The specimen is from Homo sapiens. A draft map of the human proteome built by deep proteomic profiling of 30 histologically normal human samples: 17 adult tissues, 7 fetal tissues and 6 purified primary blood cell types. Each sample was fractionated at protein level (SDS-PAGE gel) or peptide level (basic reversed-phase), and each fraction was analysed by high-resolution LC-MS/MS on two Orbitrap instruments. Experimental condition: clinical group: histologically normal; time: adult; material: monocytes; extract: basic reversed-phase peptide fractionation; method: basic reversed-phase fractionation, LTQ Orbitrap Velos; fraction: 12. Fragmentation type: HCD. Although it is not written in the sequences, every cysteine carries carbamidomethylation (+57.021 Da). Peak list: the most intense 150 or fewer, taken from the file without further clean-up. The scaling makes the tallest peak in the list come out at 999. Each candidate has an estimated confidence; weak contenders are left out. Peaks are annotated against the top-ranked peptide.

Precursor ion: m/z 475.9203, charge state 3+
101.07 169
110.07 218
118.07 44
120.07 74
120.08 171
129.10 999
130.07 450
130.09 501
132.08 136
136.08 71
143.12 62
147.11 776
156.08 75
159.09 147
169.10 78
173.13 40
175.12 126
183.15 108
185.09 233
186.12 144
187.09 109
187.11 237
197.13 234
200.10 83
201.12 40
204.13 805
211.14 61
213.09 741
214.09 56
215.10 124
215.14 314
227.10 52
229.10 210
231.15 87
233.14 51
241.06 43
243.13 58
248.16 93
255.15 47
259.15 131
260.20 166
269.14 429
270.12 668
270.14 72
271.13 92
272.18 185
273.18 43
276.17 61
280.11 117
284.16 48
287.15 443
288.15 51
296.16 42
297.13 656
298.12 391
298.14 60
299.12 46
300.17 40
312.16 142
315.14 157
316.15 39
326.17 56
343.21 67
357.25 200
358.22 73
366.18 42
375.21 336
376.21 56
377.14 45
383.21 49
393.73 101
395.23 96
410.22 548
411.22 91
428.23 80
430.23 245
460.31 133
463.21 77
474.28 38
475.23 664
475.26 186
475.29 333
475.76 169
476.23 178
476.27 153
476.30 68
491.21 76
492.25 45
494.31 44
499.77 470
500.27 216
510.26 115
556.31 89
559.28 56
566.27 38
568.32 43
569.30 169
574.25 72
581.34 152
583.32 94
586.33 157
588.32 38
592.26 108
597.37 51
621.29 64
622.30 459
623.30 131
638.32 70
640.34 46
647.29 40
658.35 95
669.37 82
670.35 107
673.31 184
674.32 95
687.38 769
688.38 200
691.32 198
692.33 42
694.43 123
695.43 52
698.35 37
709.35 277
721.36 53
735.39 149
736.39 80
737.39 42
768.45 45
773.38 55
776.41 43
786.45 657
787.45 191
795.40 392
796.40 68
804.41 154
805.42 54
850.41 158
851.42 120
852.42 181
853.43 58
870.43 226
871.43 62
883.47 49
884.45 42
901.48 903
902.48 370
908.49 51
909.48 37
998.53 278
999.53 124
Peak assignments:
147.11,y1 +K
204.13,y2 +G
430.23,y4 +PE
586.33,y5 +R
687.38,y6 +T
786.45,y7 +V
393.73,y7^2+
901.48,y8 +D
998.53,y9 +P
499.77,y9^2+
556.31,y10^2+ +L
315.14,b2 +QW
428.23,b3 +L
129.10,y1-H2O
130.09,y1-NH3
186.12,y2-H2O
187.11,y2-NH3
568.32,y5-H2O
569.30,y5-NH3
669.37,y6-H2O
670.35,y6-NH3
883.47,y8-H2O
884.45,y8-NH3
640.34,y11-H2O^2+
297.13,b2-H2O
298.12,b2-NH3
410.22,b3-H2O
622.30,b5-H2O
721.36,b6-H2O
101.07,a1
287.15,a2
173.13,internal-VT-CO
183.15,internal-LP-CO
185.09,internal-PD-CO
201.12,internal-VT
211.14,internal-LP
213.09,internal-PD
215.10,internal-DV
227.10,internal-PE
272.18,internal-WL-CO
298.14,internal-DVT-H2O
300.17,internal-WL
312.16,internal-PDV
316.15,internal-DVT
326.17,internal-LPD
383.21,internal-RPE
159.09,imm(W)
214.09,internal-PD 13C
273.18,internal-WL-CO 13C
288.15,a2 13C
299.12,b2-NH3 13C
411.22,b3-H2O 13C
500.27,y9^2+ 13C
623.30,b5-H2O 13C
688.38,y6 13C
787.45,y7 13C
902.48,y8 13C
999.53,y9 13C
Best hit: QWLPDVTRPEGK
Estimated probability: 0.99
PTMs: none; Chemical formula: C64H100N18O19; Bond coverage: 9 of 11; From protein: Histone-binding protein RBBP4 (RBBP4, Q09028); Protein positions: 48-59; Neutral mass: 1424.739 Da; Order not shown by the fragments: Q1-W2, P9-E10